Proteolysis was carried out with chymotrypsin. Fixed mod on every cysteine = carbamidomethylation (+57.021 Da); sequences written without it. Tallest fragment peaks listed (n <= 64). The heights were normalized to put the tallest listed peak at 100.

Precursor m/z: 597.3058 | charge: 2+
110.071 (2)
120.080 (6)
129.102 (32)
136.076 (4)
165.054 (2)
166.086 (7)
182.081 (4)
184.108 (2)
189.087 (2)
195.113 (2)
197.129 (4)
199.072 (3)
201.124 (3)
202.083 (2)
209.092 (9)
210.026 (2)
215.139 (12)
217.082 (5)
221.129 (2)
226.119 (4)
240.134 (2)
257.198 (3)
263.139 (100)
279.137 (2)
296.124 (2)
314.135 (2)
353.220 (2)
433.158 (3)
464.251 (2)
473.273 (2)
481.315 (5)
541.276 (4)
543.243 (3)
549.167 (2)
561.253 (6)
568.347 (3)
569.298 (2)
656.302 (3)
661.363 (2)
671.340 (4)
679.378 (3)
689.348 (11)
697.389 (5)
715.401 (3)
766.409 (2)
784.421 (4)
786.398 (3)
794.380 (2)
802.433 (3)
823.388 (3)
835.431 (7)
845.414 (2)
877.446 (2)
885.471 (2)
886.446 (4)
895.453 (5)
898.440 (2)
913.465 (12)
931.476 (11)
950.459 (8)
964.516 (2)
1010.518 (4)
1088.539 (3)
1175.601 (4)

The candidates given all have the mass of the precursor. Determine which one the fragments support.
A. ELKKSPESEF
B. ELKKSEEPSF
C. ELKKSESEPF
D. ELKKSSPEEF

Candidate C: ELKKSESEPF. Matching b and y ions: 2 for A, 3 for B, 6 for C and 2 for D.

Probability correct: 99%
Peaks accounted for:
y2	263.139
a2	215.139
b8-H2O	913.465
b8	931.476
y1	166.086
imm. F	120.080
b4-H2O	481.315
b6-H2O	697.389
int(SE)	217.082
b9-H2O	1010.518
b7-H2O	784.421
int(KK)	257.198
b6	715.401
b5-H2O	568.347
y7	823.388
int(SESE)	433.158
int(SE-H2O)	199.072
b7	802.433
int(SE-CO)	189.087
int(KKSE)	473.273
int(SEP-H2O)	296.124
int(SEP)	314.135
b3-H2O	353.220